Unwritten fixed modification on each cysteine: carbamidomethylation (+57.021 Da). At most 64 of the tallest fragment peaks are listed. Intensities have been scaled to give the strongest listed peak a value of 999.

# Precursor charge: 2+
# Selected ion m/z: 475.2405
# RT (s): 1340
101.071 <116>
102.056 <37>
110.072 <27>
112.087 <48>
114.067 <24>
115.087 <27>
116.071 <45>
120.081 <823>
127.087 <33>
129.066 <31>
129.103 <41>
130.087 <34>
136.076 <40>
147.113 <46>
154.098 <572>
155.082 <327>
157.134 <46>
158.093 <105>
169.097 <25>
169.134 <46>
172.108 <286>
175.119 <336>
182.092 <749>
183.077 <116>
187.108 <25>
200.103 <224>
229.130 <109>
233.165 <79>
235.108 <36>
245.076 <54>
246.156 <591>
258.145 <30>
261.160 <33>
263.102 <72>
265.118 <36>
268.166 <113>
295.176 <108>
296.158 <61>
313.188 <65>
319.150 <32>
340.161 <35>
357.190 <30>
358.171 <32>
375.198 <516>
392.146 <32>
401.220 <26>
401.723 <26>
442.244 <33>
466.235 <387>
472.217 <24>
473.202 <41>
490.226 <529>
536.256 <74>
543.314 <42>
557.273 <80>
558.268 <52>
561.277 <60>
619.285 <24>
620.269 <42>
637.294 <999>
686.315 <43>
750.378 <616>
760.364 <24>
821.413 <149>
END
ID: QAIFDEAR
Est. probability: 99%
Runners-up: -
PTMs: none
Formula: C41H64N12O14
Calculated monoisotopic mass: 948.4665 Da
Precursor mass error: -0.1 ppm
Explained intensity: 80%
Cleavages seen: 7 of 7
Neutral mass: 948.466 Da
Matched peaks: 101.071 a1+ | 102.056 imm. E | 112.087 imm. R-NH3 | 120.081 imm. F | 158.093 y1-NH3+ | 172.108 a2+ | 175.119 y1+ | 182.092 b2-H2O+ | 183.077 b2-NH3+ | 200.103 b2+ | 229.130 y2-NH3+ | 233.165 int(IF-CO) | 235.108 int(FD-CO) | 245.076 int(DE) | 246.156 y2+ | 261.160 int(IF) | 263.102 int(FD) | 295.176 b3-H2O+ | 296.158 b3-NH3+ | 313.188 b3+ | 319.150 y5++ | 357.190 y3-H2O+ | 358.171 y3-NH3+ | 375.198 y3+ | 392.146 int(FDE) | 442.244 b4-H2O+ | 466.235 p-H2O++ | 472.217 y4-H2O+ | 473.202 y4-NH3+ | 490.226 y4+ | 557.273 b5-H2O+ | 619.285 y5-H2O+ | 620.269 y5-NH3+ | 637.294 y5+ | 686.315 b6-H2O+ | 750.378 y6+ | 821.413 y7+

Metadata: The peptides come from proteins digested with trypsin. Spectra from Q Exactive HF, fragmentation method HCD.